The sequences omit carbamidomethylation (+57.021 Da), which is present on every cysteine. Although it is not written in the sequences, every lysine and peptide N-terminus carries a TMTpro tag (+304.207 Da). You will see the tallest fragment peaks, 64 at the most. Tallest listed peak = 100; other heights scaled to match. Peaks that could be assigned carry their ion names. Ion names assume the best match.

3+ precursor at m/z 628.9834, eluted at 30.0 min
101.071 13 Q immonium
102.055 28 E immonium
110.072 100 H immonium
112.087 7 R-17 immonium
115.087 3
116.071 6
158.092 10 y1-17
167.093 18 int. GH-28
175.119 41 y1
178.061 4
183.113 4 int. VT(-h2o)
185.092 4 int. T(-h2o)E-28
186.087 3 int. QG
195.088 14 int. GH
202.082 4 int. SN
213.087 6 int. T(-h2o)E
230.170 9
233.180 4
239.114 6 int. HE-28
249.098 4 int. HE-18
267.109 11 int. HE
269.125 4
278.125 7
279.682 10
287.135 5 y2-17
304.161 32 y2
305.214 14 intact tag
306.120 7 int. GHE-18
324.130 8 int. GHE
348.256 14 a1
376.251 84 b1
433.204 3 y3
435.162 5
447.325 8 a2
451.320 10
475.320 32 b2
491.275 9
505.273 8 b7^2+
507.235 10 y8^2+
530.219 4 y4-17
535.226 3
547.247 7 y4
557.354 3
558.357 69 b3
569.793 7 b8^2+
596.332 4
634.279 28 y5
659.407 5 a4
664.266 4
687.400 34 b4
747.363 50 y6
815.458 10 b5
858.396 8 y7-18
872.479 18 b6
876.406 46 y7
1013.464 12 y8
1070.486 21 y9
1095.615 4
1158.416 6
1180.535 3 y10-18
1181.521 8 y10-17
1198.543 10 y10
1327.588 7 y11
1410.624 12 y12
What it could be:
1) AVT(-h2o)EQGHELSNEER	90%
Modified residues: dehydration on T3 | Calculated monoisotopic mass: 1883.9298 Da | Error: -0.8 ppm | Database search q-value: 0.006 | Order not shown by the fragments: none

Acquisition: The sample was prepared from Homo sapiens. Conditions of this sample: strain: PC3; fraction: 8. Protease used: trypsin. Run on Q Exactive, fragmented with HCD.